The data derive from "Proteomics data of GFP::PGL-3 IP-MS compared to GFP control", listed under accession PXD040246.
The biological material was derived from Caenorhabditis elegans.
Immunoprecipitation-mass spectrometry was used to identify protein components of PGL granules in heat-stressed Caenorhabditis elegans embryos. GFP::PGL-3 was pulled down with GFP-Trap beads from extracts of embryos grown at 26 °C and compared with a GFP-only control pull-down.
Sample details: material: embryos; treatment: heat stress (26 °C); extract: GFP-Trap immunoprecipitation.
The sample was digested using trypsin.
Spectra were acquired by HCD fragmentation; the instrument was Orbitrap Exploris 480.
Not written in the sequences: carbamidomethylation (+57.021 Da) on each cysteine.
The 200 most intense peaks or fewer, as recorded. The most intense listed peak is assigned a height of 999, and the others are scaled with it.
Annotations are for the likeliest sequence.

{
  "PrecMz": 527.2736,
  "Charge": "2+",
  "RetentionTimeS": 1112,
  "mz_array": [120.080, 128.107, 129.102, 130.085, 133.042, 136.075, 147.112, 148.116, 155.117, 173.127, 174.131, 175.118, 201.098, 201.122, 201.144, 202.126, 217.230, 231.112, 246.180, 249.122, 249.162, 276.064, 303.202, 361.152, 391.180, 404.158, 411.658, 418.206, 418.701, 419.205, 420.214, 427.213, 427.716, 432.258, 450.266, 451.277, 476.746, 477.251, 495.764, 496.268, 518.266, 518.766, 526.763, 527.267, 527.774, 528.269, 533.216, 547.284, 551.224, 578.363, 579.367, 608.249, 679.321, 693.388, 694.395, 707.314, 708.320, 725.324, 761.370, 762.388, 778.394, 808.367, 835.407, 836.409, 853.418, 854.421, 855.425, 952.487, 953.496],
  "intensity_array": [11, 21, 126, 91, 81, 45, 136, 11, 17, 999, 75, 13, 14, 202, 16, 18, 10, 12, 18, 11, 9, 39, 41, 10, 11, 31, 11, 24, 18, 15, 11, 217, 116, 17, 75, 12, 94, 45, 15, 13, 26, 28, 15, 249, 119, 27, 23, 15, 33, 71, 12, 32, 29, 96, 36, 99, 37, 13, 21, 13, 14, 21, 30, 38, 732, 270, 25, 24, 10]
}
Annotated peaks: y1 147.112; y2 246.180; y3 303.202; y4 450.266; y5 578.363; y6 693.388; y7 853.418; y7^2 427.213; y8 952.487; y8^2 476.746; b2 201.122; b3 361.152; b7 808.367; y1-18 129.102; y1-17 130.085; y4-18 432.258; y7-18 835.407; y7-18^2 418.206; y7-17^2 418.701; a2 173.127; parent-18^2 518.266; parent^2 527.267; internal CD 276.064; internal CDK 404.158; internal CDKF 551.224; imm(F) 120.080; imm(C(cam)) 133.042; y1+i 148.116; a2+i 174.131; b2+i 202.126; y7-17^2+i 419.205; y7^2+i 427.716; y8^2+i 477.251; parent-18^2+i 518.766; parent^2+i 527.774; y5+i 579.367; y6+i 694.395; y7+i 854.421; y7+2i 855.425; y8+i 953.496
Peptide candidates:
1. TVCDKFGVK (0.99)
PTMs: only the fixed ones
Molecular formula: C46H76N12O14S
Matched intensity: 87%
Protein match: Protein disulfide-isomerase (pdi-3, G5ED07)
Precursor neutral mass: 1052.533 Da